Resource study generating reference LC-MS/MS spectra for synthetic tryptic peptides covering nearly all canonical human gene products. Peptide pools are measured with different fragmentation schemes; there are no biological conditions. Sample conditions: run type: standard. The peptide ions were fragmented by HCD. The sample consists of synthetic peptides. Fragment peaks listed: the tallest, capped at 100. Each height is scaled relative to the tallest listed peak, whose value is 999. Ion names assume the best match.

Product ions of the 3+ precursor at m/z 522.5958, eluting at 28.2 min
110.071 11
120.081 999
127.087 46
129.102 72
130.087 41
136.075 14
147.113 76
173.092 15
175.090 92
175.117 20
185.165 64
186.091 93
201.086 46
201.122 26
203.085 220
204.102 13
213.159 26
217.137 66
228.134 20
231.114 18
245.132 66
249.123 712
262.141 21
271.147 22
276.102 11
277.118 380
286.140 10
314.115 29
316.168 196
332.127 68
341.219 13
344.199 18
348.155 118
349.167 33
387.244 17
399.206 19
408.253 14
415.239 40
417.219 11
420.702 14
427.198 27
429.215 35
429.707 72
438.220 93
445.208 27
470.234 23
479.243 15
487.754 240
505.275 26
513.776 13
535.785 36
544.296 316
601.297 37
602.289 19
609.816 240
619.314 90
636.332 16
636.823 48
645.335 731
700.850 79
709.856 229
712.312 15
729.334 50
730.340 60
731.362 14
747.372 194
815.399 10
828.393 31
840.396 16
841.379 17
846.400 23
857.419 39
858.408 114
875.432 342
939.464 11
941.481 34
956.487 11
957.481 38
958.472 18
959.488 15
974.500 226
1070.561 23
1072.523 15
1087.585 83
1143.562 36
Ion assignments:
ion	m/z
imm F	120.081
y11(2+)	645.335
a2	249.123
b2	277.118
y7	875.432
y9(2+)	544.296
y8(2+)	487.754
y10(2+)	609.816
y12(2+)	709.856
y8	974.500
internal-AM	203.085
internal-AML	316.168
y6	747.372
b3	348.155
y7-NH3	858.408
y7(2+)	438.220
y3(2+)	175.090
y5	619.314
y9	1087.585
y12-H2O(2+)	700.850
y1	147.113
y1-H2O	129.102
y7-NH3(2+)	429.707
internal-EAM	332.127
internal-ML	245.132
internal-ML-CO	217.137
internal-LV-CO	185.165
y6-NH3	730.340
y11-NH3(2+)	636.823
internal-EA	201.086
y1-NH3	130.087
internal-AMLV	415.239
y7-H2O	857.419
y8-NH3	957.481
y9-NH3(2+)	535.785
y7-H2O(2+)	429.215
internal-EAM-H2O	314.115
internal-EAML	445.208
y4	505.275
internal-LV	213.159
internal-VQQN	470.234
y9-NH3	1070.561
y2	262.141
internal-VQ	228.134
internal-QNR	399.206
y5-NH3	602.289
internal-MLV	344.199
y11-H2O(2+)	636.332
internal-EA-CO	173.092
y8-NH3(2+)	479.243
internal-LVQ	341.219
y8-H2O	956.487
Peptide: FEAMLVQQNRSDK [firm, 99%]
PTMs: none; Chemical formula: C66H108N20O22S; Monoisotopic mass: 1564.7668 Da; Error: -0.8 ppm; Bond coverage: 12 of 12; Measured neutral mass: 1564.766 Da; Order taken from the database: none